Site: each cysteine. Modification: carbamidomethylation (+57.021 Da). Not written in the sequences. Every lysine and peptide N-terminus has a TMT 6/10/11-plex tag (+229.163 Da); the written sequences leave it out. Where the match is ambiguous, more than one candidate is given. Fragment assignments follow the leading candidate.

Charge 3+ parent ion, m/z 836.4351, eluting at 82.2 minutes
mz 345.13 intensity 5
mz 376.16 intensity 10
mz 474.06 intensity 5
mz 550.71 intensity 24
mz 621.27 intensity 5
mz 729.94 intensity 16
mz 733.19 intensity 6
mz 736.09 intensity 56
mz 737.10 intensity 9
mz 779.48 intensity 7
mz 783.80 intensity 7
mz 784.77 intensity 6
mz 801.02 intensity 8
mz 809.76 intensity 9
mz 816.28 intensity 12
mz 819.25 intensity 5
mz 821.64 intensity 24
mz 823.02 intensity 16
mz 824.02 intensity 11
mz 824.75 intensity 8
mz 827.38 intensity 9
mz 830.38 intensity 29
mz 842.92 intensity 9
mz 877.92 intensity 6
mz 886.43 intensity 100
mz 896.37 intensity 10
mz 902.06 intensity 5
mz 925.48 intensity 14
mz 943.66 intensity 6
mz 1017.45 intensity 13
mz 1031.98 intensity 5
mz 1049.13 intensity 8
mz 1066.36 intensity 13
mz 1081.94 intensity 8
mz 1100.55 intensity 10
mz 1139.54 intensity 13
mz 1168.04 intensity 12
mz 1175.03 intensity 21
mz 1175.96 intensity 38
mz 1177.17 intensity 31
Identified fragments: 376.16 is y1 +K; 896.37 is y3 +YK; 1100.55 is y5 +GF; 550.71 is y5++; 729.94 is y8++ +QTE; 842.92 is y10++ +PE; 886.43 is y11++ +S; 943.66 is y12++ +D; 1017.45 is y13++ +F; 1081.94 is y14++ +E; 345.13 is b1 +D; 474.06 is b2 +E; 621.27 is b3 +F; 736.09 is b4 +D; 823.02 is b5 +S; 1049.13 is b7 +PE; 1066.36 is b14++; 902.06 is b6-H2O; 830.38 is precursor-H2O+++; 737.10 is b4 13C
Matches:
- DEFDSPEQTEGFYKK: 99%
Calculated mass: 2506.2836 Da | Precursor mass error: -0.1 ppm | Explained intensity: 59% | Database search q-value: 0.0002 | Protein's organism: Mus musculus

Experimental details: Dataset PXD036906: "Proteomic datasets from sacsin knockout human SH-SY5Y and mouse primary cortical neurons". The specimen is from Mus musculus. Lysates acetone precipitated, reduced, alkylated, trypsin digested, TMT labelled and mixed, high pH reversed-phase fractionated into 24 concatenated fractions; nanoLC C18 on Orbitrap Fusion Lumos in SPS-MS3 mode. Proteins were cut into peptides with trypsin. Precursor fragmentation: CID. Fragment tolerance: 0.5 m/z.